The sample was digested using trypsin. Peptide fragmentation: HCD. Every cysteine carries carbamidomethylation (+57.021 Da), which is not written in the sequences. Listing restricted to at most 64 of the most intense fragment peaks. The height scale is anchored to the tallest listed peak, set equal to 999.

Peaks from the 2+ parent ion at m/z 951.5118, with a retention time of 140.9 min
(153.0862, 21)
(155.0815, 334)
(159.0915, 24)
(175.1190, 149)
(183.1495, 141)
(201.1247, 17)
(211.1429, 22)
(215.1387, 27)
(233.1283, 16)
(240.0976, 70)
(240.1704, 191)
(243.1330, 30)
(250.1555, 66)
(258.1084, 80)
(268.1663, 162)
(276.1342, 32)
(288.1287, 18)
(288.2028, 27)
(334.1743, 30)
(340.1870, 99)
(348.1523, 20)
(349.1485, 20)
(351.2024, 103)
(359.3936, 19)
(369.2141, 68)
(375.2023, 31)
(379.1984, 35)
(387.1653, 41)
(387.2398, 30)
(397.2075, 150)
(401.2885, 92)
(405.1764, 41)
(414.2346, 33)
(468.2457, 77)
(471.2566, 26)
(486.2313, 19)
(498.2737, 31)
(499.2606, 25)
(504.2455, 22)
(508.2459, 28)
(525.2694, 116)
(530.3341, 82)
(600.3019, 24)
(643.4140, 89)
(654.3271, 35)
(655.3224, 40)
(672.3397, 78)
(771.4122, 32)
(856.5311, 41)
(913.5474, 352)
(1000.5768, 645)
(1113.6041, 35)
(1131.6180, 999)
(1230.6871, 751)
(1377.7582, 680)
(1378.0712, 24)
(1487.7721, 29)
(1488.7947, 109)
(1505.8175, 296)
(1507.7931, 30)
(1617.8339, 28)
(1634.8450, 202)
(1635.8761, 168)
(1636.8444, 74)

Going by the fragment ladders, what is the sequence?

Since the precursor at m/z 951.5118 has charge 2+, its neutral mass is 1901.009 Da.

y ladder from the C-terminus, baseline water + proton = 19.018:
y1 175.1190: +156.1012 = R
y2 288.2028: +113.0838 = L/I
y3 401.2885: +113.0857 = L/I
y4 530.3341: +129.0456 = E
y5 643.4140: +113.0799 = L/I
y7 856.5311: +213.1171 = a gap that could be G + R, or N + V
y8 913.5474: +57.0163 = G
y9 1000.5768: +87.0294 = S
y10 1131.6180: +131.0412 = M
y11 1230.6871: +99.0691 = V
y12 1377.7582: +147.0711 = F
y13 1505.8175: +128.0593 = Q
y14 1634.8450: +129.0275 = E
What is left from the last y ion to MH+: 267.17 = an unresolved gap

Starting from a proton (1.007), the b series reads from the N-terminus:
b2 155.0815: +154.0742 = a gap that could be G + P
b3 268.1663: +113.0848 = L/I
b4 397.2075: +129.0412 = E
b5 525.2694: +128.0619 = Q
b6 672.3397: +147.0703 = F
b7 771.4122: +99.0725 = V

These steps get as far as {154.0742}LEQFVMSG{213.1171}LELLR, leaving the gaps open. Mass does not tell L from I, so L stands for either.

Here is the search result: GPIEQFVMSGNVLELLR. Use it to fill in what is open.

154.0742: GP, 154.074 by calculation
213.1171: NV, 213.111 by calculation
Peptide mass: 1901.008 Da (calculated).

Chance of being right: 0.99
Annotation:
175.1190 → y1+
288.2028 → y2+
401.2885 → y3+
530.3341 → y4+
643.4140 → y5+
856.5311 → y7+
913.5474 → y8+
1000.5768 → y9+
1131.6180 → y10+
1230.6871 → y11+
1377.7582 → y12+
1505.8175 → y13+
1634.8450 → y14+
155.0815 → b2+
268.1663 → b3+
397.2075 → b4+
525.2694 → b5+
672.3397 → b6+
771.4122 → b7+
1113.6041 → y10-H2O+
1488.7947 → y13-NH3+
1617.8339 → y14-NH3+
250.1555 → b3-H2O+
379.1984 → b4-H2O+
508.2459 → b5-NH3+
654.3271 → b6-H2O+
240.1704 → a3+
369.2141 → a4+
183.1495 → internal PI-CO
211.1429 → internal PI
215.1387 → internal IE-CO
240.0976 → internal EQ-H2O
243.1330 → internal IE
258.1084 → internal EQ
276.1342 → internal QF
340.1870 → internal PIE
375.2023 → internal QFV
387.1653 → internal EQF-H2O
405.1764 → internal EQF
468.2457 → internal PIEQ
504.2455 → internal EQFV